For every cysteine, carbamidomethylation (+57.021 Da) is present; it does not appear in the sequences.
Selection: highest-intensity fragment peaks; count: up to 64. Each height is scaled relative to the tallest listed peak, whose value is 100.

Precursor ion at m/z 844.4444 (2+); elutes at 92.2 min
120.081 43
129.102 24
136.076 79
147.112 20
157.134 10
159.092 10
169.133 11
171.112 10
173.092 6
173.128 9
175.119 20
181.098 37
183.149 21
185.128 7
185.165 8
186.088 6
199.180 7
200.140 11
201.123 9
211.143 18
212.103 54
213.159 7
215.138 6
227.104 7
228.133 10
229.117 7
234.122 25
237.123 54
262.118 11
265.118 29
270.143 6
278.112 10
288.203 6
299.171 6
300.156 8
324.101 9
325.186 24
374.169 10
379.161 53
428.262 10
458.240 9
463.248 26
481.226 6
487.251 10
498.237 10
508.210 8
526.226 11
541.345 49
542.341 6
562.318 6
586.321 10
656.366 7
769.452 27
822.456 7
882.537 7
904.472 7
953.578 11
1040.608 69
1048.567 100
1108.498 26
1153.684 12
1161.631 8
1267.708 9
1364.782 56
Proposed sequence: YCPNISAILDLPGVR
Chance of being right: 0.99
Modifications: only the fixed ones; Elemental formula: C75H122N20O22S; Calculated mass: 1686.8763 Da; Matched intensity: 31%; Backbone bonds with an ion: 10 of 14; Order not fixed by the main ion series: Y1-C2, P3-N4, P12-V14
Fragment assignments: {"immonium Y": 136.076, "y10": 1040.608, "y13": 1364.782, "y5": 541.345, "y7": 769.452, "int PNI": 325.186, "y1": 175.119, "y11": 1153.684, "y9": 953.578, "y4": 428.262, "b2": 324.101, "y6": 656.366, "y8": 882.537}

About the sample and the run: Protease used: trypsin. For these measurements the instrument was Q Exactive HF.